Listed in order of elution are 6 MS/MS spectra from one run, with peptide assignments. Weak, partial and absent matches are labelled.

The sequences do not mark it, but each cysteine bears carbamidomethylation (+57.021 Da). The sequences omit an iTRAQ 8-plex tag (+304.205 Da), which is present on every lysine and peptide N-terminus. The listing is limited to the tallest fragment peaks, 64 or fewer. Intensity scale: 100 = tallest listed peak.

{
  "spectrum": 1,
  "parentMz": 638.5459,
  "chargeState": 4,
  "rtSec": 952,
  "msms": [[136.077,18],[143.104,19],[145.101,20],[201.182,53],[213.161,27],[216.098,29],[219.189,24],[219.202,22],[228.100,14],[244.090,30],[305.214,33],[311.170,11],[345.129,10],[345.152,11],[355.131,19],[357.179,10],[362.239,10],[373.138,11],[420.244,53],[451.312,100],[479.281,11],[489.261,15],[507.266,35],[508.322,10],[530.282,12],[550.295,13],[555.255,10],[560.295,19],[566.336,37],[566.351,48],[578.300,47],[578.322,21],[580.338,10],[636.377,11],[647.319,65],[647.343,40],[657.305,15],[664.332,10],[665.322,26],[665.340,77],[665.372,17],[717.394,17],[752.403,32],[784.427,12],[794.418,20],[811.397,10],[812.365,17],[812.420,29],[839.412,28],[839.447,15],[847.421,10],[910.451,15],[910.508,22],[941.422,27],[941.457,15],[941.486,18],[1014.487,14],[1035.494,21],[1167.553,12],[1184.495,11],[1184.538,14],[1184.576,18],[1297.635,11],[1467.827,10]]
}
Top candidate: DSASFEN(+0.98)QLSQEASDADK, toss-up, 60% / DSASFENQ(+0.98)LSQEASDADK, long shot, 30%
Same sequence; the site is what is uncertain.
Fragment annotation (best match):
y(1)+ +K 451.312
y(2)+ +D 566.351
y(4)+ +DA 752.403
y(5)+ +S 839.447
y(6)+ +A 910.451
y(8)+ +QE 1167.553
b(1)+ +D 420.244
b(2)+ +S 507.266
b(3)+ +A 578.300
b(4)+ +S 665.340
b(5)+ +F 812.420
b(6)+ +E 941.457
b(8)+ +N(+0.98)Q 1184.538
b(9)+ +L 1297.635
y(16)-NH3++ 1014.487
b(2)-H2O+ 489.261
b(3)-H2O+ 560.295
b(4)-H2O+ 647.319
b(5)-H2O+ 794.418
a(2)+ 479.281
a(3)+ 550.295
int SQ 216.098
int N(+0.98)Q 244.090
int N(+0.98)QL 357.179
int EN(+0.98)Q 373.138
cleaved tag 305.214

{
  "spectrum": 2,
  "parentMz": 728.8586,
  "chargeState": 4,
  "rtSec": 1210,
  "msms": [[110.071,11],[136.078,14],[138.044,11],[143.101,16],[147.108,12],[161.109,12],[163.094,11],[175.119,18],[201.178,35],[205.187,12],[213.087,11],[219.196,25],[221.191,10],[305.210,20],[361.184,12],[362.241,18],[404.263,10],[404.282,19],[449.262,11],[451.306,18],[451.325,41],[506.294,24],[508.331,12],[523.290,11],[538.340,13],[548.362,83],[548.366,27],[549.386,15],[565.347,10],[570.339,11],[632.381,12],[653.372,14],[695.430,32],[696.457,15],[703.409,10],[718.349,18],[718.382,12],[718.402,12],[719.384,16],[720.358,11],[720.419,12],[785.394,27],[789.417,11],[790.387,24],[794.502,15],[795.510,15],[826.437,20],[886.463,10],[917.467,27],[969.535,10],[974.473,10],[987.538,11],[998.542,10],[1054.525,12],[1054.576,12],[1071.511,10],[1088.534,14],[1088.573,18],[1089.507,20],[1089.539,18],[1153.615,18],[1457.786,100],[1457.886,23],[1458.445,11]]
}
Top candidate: GSGPDAQGNIGSDN(+0.98)QQSSLVFPK, long shot, 30% / GSGPDAQGNIGSDNQQSSLVFPK as its M+1 isotope, long shot, 30% / GSGPDAQGN(+0.98)IGSDNQQSSLVFPK, long shot, 15% / GSGPDAQGNIGSDNQQ(+0.98)SSLVFPK, long shot, 10%
Fragment annotation (best match):
y(1)+ +K 451.325
y(2)+ +P 548.366
y(3)+ +F 695.430
y(4)+ +V 794.502
y(16)++ 998.542
b(1)+ +G 362.241
b(2)+ +S 449.262
b(3)+ +G 506.294
b(5)+ +PD 718.382
b(6)+ +A 789.417
b(7)+ +Q 917.467
b(8)+ +G 974.473
b(9)+ +N 1088.534
y(10)-NH3++ 718.402
y(18)-NH3++ 1089.539
b(9)-NH3+ 1071.511
cleaved tag 305.210
y(4)+ iso1 795.510

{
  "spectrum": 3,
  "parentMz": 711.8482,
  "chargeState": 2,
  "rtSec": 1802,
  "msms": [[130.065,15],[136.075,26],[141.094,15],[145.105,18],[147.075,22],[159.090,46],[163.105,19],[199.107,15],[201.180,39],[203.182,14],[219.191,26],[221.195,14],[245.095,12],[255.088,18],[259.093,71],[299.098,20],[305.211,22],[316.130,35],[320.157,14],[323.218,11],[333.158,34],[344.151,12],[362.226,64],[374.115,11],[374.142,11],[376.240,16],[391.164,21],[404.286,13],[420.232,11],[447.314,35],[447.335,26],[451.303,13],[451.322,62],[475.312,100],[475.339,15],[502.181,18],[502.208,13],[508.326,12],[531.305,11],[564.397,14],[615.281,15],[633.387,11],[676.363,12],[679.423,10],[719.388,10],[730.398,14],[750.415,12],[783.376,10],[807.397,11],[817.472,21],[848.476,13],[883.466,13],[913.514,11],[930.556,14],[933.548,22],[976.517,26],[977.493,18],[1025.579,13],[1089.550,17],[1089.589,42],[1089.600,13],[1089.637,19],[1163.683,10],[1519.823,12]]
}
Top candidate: GIPM(+15.99)EQLWQ as its M+1 isotope, very likely, 90%
Modifications: oxidation on M4
Fragment annotation:
y(1)+ +Q 147.075
y(2)+ +W 333.158
b(1)+ +G 362.226
b(2)+ +I 475.312
b(4)+ +PM(+15.99) 719.388
b(5)+ +E 848.476
b(6)+ +Q 976.517
b(7)+ +L 1089.589
y(2)-NH3+ 316.130
b(7)-CH4SO+ 1025.579
a(2)+ 447.314
int PM(+15.99)E 374.142
int PM(+15.99)EQL 615.281
imm W 159.090
cleaved tag 305.211

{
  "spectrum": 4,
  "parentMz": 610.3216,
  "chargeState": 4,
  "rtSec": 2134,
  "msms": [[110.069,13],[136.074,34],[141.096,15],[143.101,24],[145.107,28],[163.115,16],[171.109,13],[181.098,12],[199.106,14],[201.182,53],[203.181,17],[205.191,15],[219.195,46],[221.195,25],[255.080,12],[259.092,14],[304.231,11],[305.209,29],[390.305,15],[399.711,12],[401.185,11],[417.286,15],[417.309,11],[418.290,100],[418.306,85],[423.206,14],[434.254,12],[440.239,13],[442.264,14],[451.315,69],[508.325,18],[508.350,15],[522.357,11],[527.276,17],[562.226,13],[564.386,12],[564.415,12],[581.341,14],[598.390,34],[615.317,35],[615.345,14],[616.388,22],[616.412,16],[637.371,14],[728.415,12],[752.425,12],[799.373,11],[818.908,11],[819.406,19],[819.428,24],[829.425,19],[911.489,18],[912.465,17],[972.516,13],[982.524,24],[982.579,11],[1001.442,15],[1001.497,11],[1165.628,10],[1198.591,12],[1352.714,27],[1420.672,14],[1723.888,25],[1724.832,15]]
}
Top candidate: LYISNLDYGVSNDDIK as its M+1 isotope, toss-up, 50% / LYISN(+0.98)LDYGVSNDDIK, long shot, 10% / LYISNLDYGVSN(+0.98)DDIK, long shot, 5%
Fragment annotation (best match):
y(1)+ +K 451.315
y(2)+ +I 564.415
b(1)+ +L 418.290
b(2)+ +Y 581.341
y(15)-H2O++ 1001.497
a(1)+ 390.305
imm Y 136.074
cleaved tag 305.209

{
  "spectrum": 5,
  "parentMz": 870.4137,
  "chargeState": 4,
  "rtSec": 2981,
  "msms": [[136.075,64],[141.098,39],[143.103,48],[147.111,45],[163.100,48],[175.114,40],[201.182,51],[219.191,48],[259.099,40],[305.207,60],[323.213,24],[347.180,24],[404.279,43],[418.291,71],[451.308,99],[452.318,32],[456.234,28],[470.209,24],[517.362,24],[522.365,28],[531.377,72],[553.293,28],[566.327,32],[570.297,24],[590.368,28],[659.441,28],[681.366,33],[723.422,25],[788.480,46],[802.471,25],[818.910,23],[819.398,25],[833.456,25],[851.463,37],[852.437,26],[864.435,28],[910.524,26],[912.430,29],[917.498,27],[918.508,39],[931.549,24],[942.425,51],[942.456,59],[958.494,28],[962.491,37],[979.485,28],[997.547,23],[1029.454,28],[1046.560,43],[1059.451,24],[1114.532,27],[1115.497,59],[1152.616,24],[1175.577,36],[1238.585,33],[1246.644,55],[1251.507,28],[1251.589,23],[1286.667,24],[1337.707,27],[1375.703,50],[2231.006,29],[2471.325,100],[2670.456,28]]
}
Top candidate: LLQEEEEALMLQQFM(+15.99)AHGDPQEFEHR as its M+3 isotope, toss-up, 50% / LLQEEEEALM(+15.99)LQQFMAHGDPQEFEHR as its M+3 isotope, long shot, 30%
Same sequence; the site is what is uncertain.
Fragment annotation (best match):
y(1)+ +R 175.114
y(7)+ 942.456
y(9)+ +GD 1114.532
y(10)+ +H 1251.589
y(18)++ 1115.497
b(1)+ +L 418.291
b(2)+ +L 531.377
b(3)+ +Q 659.441
b(4)+ +E 788.480
b(5)+ +E 917.498
b(6)+ +E 1046.560
b(7)+ +E 1175.577
b(8)+ +A 1246.644
y(4)-H2O+ 570.297
cleaved tag 305.207
b(5)+ iso1 918.508

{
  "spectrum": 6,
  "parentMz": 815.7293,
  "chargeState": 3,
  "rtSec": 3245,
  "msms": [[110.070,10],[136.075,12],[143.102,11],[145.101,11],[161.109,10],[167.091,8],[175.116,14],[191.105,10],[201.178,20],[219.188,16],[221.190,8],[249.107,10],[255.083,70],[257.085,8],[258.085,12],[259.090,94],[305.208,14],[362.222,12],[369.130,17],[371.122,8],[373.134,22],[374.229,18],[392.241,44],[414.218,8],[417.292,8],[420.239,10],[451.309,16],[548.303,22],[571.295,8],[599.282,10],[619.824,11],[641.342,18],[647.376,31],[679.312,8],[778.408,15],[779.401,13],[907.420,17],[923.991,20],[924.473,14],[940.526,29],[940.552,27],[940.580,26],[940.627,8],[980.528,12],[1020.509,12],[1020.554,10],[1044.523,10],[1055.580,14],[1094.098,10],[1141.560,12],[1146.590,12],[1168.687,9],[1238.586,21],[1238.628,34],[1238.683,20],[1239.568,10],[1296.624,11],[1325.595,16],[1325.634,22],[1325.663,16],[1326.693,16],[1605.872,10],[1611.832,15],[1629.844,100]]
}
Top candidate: GWVPCLEFELEHGFVYR as its M+3 isotope, near certain, 99%
Modifications: only the fixed ones
Fragment annotation:
y(1)+ +R 175.116
y(5)+ 641.342
y(6)+ +H 778.408
y(7)+ +E 907.420
y(8)+ +L 1020.509
y(10)+ +FE 1296.624
y(14)+++ 599.282
b(1)+ +G 362.222
b(2)+ +W 548.303
b(3)+ +V 647.376
b(7)+ 1146.590
y(3)-NH3+ 420.239
imm H 110.070
imm Y 136.075
cleaved tag 305.208
y(6)+ iso1 779.401

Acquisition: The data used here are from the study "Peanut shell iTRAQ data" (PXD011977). Origin (species): Arachis hypogaea. Conditions of this sample: run type: fraction series; material: shell; extract: high-pH reversed-phase peptide fraction; itraq channels: mixed treatment conditions. The peptides come from proteins digested with trypsin. Measured on TripleTOF 5600.